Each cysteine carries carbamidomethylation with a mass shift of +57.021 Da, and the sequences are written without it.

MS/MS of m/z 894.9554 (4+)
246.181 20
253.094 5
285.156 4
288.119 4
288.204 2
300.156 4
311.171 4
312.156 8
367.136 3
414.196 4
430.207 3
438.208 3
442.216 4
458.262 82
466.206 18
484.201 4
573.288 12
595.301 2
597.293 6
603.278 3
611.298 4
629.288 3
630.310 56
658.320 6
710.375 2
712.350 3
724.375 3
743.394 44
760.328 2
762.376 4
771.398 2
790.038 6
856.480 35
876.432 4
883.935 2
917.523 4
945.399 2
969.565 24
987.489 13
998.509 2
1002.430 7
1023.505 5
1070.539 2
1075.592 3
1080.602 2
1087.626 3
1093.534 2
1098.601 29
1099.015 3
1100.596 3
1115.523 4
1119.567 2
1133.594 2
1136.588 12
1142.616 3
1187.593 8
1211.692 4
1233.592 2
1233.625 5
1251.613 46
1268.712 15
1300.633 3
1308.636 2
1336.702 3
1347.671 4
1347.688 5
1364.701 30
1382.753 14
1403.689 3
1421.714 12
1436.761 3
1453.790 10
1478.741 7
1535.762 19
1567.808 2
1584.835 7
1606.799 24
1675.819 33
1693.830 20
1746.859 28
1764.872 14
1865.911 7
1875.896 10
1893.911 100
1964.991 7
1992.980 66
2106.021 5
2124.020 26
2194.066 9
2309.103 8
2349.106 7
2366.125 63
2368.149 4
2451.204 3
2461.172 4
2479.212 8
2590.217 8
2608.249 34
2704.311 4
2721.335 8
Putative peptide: HDNVKPANFLDIGGGASAEVMANGLEIILGDPDVK, very strong
Modified residues: none | Elemental formula: C156H250N42O52S | Calculated mass: 3575.7930 Da | Backbone bonds with an ion: 28 of 34 | From protein: Succinate--CoA ligase [ADP-forming] subunit beta (sucC, A0ABY3Z1Y8) | Observed mass: 3575.792 Da
Fragment annotation:
  246.181 y2
  253.094 b2
  285.156 internal NGL
  288.119 internal SAE
  300.156 internal AEV
  312.156 internal PDV
  367.136 b3
  414.196 internal NGLE
  430.207 b8-17^2
  438.208 a4
  458.262 y4
  466.206 b4
  573.288 y5
  630.310 y6
  658.320 internal PANFLD
  743.394 y7
  856.480 y8
  876.432 b8
  969.565 y9
  1023.505 b9
  1080.602 y10-18
  1098.601 y10
  1119.567 b10-17
  1136.588 b10
  1211.692 y11
  1233.592 b11-18
  1251.613 b11
  1268.712 y12
  1336.702 a12
  1347.671 b12-17
  1364.701 b12
  1382.753 y13
  1421.714 b13
  1436.761 y14-17
  1453.790 y14
  1478.741 b14
  1535.762 b15
  1567.808 y15-17
  1584.835 y15
  1606.799 b16
  1675.819 b17-18
  1693.830 b17
  1746.859 b18-18
  1764.872 b18
  1865.911 a19
  1875.896 b19-18
  1893.911 b19
  1964.991 a20
  1992.980 b20
  2106.021 b21-18
  2124.020 b21
  2309.103 b23
  2349.106 b24-17
  2366.125 b24
  2451.204 a25
  2479.212 b25
  2590.217 b26-18
  2608.249 b26
  2704.311 b27-17
  2721.335 b27

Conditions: The sample was sourced from Streptomyces rimosus subsp. rimosus. Conditions of this sample: material: cells. Cleaved with trypsin. Spectrometer: Q Exactive HF. Multiply charged fragments may be listed at their singly charged m/z, since the data were charge-deconvoluted.